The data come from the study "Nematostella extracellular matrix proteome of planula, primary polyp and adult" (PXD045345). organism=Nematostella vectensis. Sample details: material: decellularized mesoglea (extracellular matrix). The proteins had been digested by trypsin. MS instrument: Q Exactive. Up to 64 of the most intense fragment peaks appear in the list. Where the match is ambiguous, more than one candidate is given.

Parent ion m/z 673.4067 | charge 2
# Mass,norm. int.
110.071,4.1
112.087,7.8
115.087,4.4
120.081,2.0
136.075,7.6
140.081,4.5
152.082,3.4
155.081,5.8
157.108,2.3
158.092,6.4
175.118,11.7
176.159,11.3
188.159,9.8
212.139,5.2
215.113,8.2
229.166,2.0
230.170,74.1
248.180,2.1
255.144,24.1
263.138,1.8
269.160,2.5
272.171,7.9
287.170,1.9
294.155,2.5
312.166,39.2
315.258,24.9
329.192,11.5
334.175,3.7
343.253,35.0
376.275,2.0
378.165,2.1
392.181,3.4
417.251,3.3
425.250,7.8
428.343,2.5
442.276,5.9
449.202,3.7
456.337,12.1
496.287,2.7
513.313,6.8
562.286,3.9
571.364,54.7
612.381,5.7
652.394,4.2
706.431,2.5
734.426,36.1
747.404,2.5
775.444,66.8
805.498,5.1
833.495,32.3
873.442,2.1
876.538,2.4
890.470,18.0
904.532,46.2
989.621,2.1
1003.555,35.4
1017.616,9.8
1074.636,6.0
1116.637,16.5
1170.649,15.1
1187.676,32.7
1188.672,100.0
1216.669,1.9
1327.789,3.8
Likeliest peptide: (tmt)-LLDYVAIGPR (very strong)
PTMs: a TMT 6/10/11-plex tag on the N-terminus | Monoisotopic mass: 1344.7968 Da | Error: +1.5 ppm | Intensity explained: 72% | Cleavages seen: 9 of 9 | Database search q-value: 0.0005 | From protein: Vesicle-fusing ATPase (NEMVEDRAFT_v1g171134, A7SJ74) | Organism: Nematostella vectensis | Neutral mass: 1344.799 Da | Stretches of unproven order: none
Peaks accounted for:
112.09  immonium R-NH3
136.08  immonium Y
155.08  internal GP
157.11  y1-H2O
158.09  y1-NH3
175.12  y1
230.17  intact tag
255.14  y2-NH3
263.14  internal YV
272.17  y2
312.17  y3-NH3
315.26  a1
329.19  y3
334.18  internal YVA
343.25  b1
378.17  internal DYV
392.18  internal LDY
425.25  y4-NH3
428.34  a2
442.28  y4
449.20  internal DYVA
456.34  b2
496.29  y5-NH3
513.31  y5
571.36  b3
612.38  y6
706.43  a4
734.43  b4
775.44  y7
805.50  a5
833.50  b5
873.44  y8-NH3
876.54  a6
890.47  y8
904.53  b6
989.62  a7
1003.56  y9
1017.62  b7
1074.64  b8